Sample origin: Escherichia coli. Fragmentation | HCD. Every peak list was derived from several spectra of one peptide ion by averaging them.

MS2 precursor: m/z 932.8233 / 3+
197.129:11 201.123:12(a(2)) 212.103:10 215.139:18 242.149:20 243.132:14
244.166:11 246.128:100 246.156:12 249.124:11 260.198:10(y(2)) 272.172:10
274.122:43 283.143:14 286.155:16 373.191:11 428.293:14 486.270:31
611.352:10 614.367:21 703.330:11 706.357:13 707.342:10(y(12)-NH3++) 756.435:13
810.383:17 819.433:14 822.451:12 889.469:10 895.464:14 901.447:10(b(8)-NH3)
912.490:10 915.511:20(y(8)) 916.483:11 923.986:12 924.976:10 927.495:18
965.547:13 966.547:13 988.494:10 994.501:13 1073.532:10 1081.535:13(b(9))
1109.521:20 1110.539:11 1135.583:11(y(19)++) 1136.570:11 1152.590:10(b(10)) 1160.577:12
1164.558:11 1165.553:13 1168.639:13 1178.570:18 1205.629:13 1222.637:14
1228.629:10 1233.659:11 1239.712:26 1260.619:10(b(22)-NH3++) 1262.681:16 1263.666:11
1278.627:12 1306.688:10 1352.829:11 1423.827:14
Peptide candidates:
#1 IDLGKEVYYALTEEEKEGVLEQLK: 60%
#2 something else: 40%